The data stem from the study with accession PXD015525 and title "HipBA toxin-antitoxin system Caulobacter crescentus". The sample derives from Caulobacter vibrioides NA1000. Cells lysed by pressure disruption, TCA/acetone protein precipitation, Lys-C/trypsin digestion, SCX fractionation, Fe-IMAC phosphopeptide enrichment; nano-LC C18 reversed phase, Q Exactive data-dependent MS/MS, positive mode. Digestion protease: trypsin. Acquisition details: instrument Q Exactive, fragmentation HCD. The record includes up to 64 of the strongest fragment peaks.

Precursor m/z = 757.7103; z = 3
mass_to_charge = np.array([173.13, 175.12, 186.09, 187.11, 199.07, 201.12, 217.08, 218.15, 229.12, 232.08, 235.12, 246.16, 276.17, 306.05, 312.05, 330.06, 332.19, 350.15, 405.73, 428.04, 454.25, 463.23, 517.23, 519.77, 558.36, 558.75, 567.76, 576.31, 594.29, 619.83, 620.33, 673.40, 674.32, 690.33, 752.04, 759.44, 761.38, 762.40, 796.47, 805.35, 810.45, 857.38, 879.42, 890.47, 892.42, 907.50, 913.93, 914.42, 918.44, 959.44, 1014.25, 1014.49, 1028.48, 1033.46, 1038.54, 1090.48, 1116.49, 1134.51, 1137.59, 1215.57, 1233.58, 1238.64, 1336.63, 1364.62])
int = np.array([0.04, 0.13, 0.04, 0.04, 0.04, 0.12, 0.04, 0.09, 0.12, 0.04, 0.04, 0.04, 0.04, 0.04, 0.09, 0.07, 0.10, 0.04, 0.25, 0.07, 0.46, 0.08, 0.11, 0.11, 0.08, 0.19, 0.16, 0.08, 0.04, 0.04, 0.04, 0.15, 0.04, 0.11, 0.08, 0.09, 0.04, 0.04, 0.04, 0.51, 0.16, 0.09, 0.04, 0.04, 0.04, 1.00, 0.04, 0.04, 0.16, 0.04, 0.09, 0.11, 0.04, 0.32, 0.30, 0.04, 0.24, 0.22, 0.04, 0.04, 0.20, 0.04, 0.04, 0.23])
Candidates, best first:
1. ERMSSVDIDTVMPHDLINAK	confident
Mods: none
Formula: C95H159N27O33S2
Precursor error: +2.4 ppm
Explained intensity: 83%
Cleavages seen: 13 of 19
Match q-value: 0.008
Peak annotations: 186.09 [internal NA] | 187.11 [internal SV] | 199.07 [internal DT-H2O] | 201.12 [y2-NH3] | 217.08 [internal DT] | 218.15 [y2] | 229.12 [internal DI] | 235.12 [internal PH] | 332.19 [y3] | 350.15 [internal PHD] | 405.73 [y7^2] | 454.25 [y8^2] | 463.23 [internal PHDL] | 517.23 [b9^2] | 519.77 [y9^2] | 558.36 [y5] | 558.75 [b10-H2O^2] | 567.76 [b10^2] | 576.31 [internal PHDLI] | 619.83 [y11^2] | 620.33 [y11^2 isotope] | 673.40 [y6] | 690.33 [b6] | 752.04 [p-NH3^3] | 805.35 [b7] | 810.45 [y7] | 857.38 [b15^2] | 890.47 [y8-NH3] | 907.50 [y8] | 913.93 [b16^2] | 918.44 [b8] | 1033.46 [b9] | 1038.54 [y9] | 1116.49 [b10-H2O] | 1134.51 [b10] | 1137.59 [y10] | 1215.57 [b11-H2O] | 1233.58 [b11] | 1238.64 [y11] | 1336.63 [a12] | 1364.62 [b12]